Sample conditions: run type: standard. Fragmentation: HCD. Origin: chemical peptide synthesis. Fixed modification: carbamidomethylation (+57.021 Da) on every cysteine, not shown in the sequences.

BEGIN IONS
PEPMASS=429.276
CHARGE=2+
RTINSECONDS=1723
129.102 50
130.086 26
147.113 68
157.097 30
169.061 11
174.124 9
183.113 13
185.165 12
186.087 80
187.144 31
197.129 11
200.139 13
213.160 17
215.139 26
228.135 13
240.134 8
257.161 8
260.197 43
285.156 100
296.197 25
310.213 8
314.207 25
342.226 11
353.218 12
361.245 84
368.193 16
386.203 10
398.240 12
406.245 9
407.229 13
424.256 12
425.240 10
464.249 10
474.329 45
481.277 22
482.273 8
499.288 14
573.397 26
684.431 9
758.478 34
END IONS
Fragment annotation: {"147.113": "y1 +K", "260.197": "y2 +I", "361.245": "y3 +T", "474.329": "y4 +I", "573.397": "y5 +V", "758.478": "y7 +GQ", "157.097": "b2 +VG", "285.156": "b3 +Q", "130.086": "y1-NH3", "684.431": "y6-NH3", "342.226": "y6-H2O²⁺", "129.102": "a2", "257.161": "a3", "185.165": "internal VI-CO", "186.087": "internal GQ", "187.144": "internal IT-CO", "197.129": "internal IT-H2O", "200.139": "internal QV-CO", "213.160": "internal VI", "215.139": "internal IT", "228.135": "internal QV", "296.197": "internal VIT-H2O", "314.207": "internal VIT", "398.240": "internal GQVI"}
Best candidate: VGQVITIK
Conf.: 99%
Mods: none
Intensity explained: 81%
Backbone bonds with an ion: 7 of 7